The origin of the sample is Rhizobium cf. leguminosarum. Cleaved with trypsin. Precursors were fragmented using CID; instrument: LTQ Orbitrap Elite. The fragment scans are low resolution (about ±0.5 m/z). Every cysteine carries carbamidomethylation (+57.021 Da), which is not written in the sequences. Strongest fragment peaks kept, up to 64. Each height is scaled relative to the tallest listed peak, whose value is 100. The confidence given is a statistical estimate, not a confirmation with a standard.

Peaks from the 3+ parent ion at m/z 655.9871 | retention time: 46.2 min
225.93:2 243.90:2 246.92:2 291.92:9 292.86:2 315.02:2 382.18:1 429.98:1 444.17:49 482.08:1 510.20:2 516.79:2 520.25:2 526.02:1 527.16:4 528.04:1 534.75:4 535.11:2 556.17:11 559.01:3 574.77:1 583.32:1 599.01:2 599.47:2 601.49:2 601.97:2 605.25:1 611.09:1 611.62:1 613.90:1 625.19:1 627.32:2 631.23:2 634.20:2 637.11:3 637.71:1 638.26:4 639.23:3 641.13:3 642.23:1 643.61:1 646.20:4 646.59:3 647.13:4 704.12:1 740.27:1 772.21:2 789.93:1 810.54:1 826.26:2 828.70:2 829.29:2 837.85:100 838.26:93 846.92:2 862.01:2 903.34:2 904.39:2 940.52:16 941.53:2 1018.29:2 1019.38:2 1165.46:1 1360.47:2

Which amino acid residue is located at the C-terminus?
Lysine, symbol K.

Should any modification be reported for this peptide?
No, nothing to report.

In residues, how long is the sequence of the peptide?
It contains 17 residues.

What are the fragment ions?
y3 +APK	315.02
y5 +PD	527.16
y6 +N	641.13
y8 +YV	903.34
y9 +D	1018.29
y15++	837.85
y15+++	559.01
b2 +YK	291.92
b14++	826.26
b6-H2O	646.20
b6-NH3	647.13
y5 isotope	528.04
y6 isotope	642.23
y9 isotope	1019.38

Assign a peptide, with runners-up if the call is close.
1. YKPGFAHFDYVNPDAPK [99%]

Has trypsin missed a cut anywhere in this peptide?
No missed sites.

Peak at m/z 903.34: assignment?
The peak at m/z 903.34 comes from y8, that is, the last 8 residues (YVNPDAPK), charge 1+.

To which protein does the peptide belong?
Solute-binding protein family 5 domain-containing protein (A4A59_23240, A0A154IFF4, Rhizobium leguminosarum), residues 42 to 58 (not unique: other genes encoding it, 6).

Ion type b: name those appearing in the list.
b2 and b14.